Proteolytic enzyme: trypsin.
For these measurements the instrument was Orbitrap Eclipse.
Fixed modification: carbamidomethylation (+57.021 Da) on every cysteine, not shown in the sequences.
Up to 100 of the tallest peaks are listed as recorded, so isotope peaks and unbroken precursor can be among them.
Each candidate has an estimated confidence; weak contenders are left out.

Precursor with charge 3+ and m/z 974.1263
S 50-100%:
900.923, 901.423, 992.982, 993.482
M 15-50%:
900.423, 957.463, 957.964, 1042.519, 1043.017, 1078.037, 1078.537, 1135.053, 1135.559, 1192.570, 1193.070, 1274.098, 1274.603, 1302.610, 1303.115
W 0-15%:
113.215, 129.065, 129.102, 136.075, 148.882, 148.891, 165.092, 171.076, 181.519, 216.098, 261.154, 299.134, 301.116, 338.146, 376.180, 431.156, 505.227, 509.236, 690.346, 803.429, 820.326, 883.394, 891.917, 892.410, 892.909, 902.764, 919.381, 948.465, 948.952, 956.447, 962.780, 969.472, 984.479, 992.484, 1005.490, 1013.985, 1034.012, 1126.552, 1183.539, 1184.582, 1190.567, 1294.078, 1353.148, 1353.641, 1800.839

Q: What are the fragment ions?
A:
- b2, 129.065
- y1-H2O, 129.102
- immonium Y, 136.075
- b3, 216.098
- y2, 261.154
- b4-H2O, 299.134
- int DNA, 301.116
- y3, 376.180
- y4, 505.227
- y6, 690.346
- y7, 803.429
- y17-H2O(2+), 891.917
- y17-NH3(2+), 892.410
- y17-NH3(2+) isotope, 892.909
- y17(2+), 900.923
- y17(2+) isotope, 901.423
- b10-NH3, 919.381
- y18-H2O(2+), 948.465
- y18-NH3(2+), 948.952
- y18(2+), 957.463
- y18(2+) isotope, 957.964
- y19-NH3(2+), 984.479
- y19(2+), 992.982
- y19(2+) isotope, 993.482
- y20-NH3(2+), 1034.012
- y20(2+), 1042.519
- y20(2+) isotope, 1043.017
- y21(2+), 1078.037
- y21(2+) isotope, 1078.537
- y22-NH3(2+), 1126.552
- y22(2+), 1135.053
- y22(2+) isotope, 1135.559
- y10, 1190.567
- y23(2+), 1192.570
- y23(2+) isotope, 1193.070
- y24(2+), 1274.098
- y24(2+) isotope, 1274.603
- y25-NH3(2+), 1294.078
- y25(2+), 1302.610
- y25(2+) isotope, 1303.115
- y26(2+), 1353.148
- y26(2+) isotope, 1353.641
- y17, 1800.839

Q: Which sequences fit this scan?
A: GASTGYDNAVALPAGGRGDEEELGKEN(+0.98)NK
Probability correct: 0.85
Other contenders: GASTGYDNAVALPAGGRGDEEELGKENN(+0.98)K 0.10

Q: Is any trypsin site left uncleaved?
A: Number missed: 2, directly after R17 and K25.

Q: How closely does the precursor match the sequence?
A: m/z (calc) = 974.1234; error = +3.0 ppm.

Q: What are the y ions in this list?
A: y2, y3, y4, y6, y7, y10, y17, y18, y19, y20, y21, y22, y23, y24, y25 and y26.